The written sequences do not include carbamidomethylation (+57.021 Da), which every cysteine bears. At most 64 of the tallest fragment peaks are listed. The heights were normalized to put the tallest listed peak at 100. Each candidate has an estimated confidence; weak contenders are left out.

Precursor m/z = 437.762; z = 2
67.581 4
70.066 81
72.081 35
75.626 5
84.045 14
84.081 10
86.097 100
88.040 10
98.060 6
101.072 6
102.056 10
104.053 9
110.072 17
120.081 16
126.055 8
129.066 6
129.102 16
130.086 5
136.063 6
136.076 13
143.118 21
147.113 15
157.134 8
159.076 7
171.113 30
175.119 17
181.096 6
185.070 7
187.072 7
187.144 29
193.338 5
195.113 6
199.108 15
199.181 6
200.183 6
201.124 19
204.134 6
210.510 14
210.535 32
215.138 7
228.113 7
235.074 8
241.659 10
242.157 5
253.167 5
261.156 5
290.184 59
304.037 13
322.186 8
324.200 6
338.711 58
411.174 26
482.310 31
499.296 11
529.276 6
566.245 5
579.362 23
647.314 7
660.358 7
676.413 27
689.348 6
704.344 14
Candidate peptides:
- PTPPPLPR (about even)
- TPPPPPLR (less likely)
What each peak is, assuming the first: Imm-P = 70.066, Imm-L/I = 86.097, a(2) = 171.113, y(1) = 175.119, b(2)-18 = 181.096, PP internal = 195.113, b(2) = 199.108, y(4)^2+ = 241.659, y(5)^2+ = 290.184, y(6)^2+ = 338.711, y(4) = 482.310, y(5) = 579.362, y(6) = 676.413

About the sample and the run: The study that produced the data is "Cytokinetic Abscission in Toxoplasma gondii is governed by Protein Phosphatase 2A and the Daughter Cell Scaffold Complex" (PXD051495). The biological material was derived from Toxoplasma gondii. The study characterizes a predicted protein phosphatase 2A complex (PP2A-2) and Daughter Cell Scaffold proteins needed for cytokinetic abscission in Toxoplasma gondii tachyzoites. Co-immunoprecipitation of epitope-tagged PP2A-A2 (myc) and PP2A-C2 (Ty) from conditional knockdown strains, with the parental DiCre strain as control, was analysed by mass spectrometry to find interacting partners, in one biological replicate; the soluble input fraction was also analysed. The protease here was trypsin. MS instrument: Q Exactive HF.